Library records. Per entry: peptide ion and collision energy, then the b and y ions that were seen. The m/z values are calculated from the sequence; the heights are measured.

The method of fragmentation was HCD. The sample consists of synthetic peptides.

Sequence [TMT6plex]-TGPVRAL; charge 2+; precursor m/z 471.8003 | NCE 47
132.102	21	y1
203.139	5	y2
331.218	13	b1
359.240	4	y3
370.734	4	b5^2+
388.239	100	b2
406.253	2	b6^2+
485.292	7	b3
555.361	5	y5
584.361	16	b4
612.383	10	y6

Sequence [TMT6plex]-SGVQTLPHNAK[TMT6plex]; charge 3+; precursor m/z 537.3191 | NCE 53
317.202	15	b1
349.711	5	y4^2+
374.224	73	b2
376.276	27	y1
447.313	29	y2
473.292	100	b3
561.356	37	y3
601.351	72	b4
698.415	5	y4
702.398	20	b5
795.467	2	y5
815.482	2	b6

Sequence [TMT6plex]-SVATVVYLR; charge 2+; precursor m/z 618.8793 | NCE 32
175.119	58	y1
288.203	4	y2
317.202	25	b1
416.271	16	b2
451.266	3	y3
487.308	14	b3
550.335	6	y4
588.355	28	b4
649.403	7	y5
687.424	64	b5
750.451	14	y6
786.492	100	b6
821.488	32	y7
920.556	30	y8
949.556	61	b7
1062.640	24	b8

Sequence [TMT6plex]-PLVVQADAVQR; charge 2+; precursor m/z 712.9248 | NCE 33
175.119	35	y1
303.178	7	y2
327.223	3	b1
402.246	3	y3
440.307	36	b2
473.283	100	y4
539.375	56	b3
588.310	5	y5
638.444	31	b4
659.347	9	y6
766.502	14	b5
787.406	15	y7
837.540	7	b6
886.474	26	y8
952.567	45	b7
985.543	16	y9
1023.604	16	b8
1098.627	6	y10
1122.672	9	b9
1250.731	4	b10

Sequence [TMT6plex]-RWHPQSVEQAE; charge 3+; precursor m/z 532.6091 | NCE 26
148.060	31	y1
219.098	20	y2
355.208	2	b3^2+
467.764	3	b5^2+
511.280	7	b6^2+
560.814	26	b7^2+
625.336	54	b8^2+
689.365	100	b9^2+
709.410	2	b3
724.883	58	b10^2+

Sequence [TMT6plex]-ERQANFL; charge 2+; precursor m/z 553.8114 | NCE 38
132.102	21	y1
279.170	43	y2
357.708	11	b4^2+
359.213	22	b1
414.730	100	b5^2+
488.264	43	b6^2+
515.314	28	b2
643.372	7	b3
714.410	11	b4
748.410	15	y6
828.453	32	b5
975.521	4	b6

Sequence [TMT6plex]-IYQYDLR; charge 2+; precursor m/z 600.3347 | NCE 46
175.119	60	y1
288.203	100	y2
343.254	31	b1
403.230	1	y3
506.318	22	b2
566.293	1	y4
634.376	15	b3
694.352	1	y5
797.440	2	b4
857.415	3	y6
912.466	6	b5

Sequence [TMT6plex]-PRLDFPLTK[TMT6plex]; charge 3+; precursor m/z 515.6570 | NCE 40
242.166	9	b2^2+
298.708	1	b3^2+
344.234	2	y4^2+
356.221	100	b4^2+
376.276	15	y1
429.755	7	b5^2+
477.323	35	y2
483.324	2	b2
534.824	3	b7^2+
590.407	15	y3
687.460	20	y4
711.435	18	b4
834.529	11	y5
858.503	6	b5
1068.640	2	b7

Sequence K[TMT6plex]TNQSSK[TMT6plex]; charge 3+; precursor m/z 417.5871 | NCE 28
232.158	7	y2^2+
275.674	2	y3^2+
287.182	6	b3^2+
351.211	6	b4^2+
376.276	50	y1
459.313	37	b2
463.308	100	y2
550.340	82	y3
573.356	28	b3
678.398	7	y4
701.414	5	b4

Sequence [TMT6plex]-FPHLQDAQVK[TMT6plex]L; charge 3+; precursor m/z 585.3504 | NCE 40
132.102	1	y1
306.179	96	b3^2+
362.721	16	b4^2+
377.239	100	b1
426.750	16	b5^2+
474.291	46	b2
484.264	52	b6^2+
489.360	56	y2
519.782	13	b7^2+
583.811	4	b8^2+
588.428	29	y3
611.350	67	b3
716.487	11	y4
724.434	9	b4
787.524	13	y5
902.551	11	y6
967.520	3	b6
1030.609	5	y7
1038.557	2	b7
1143.693	1	y8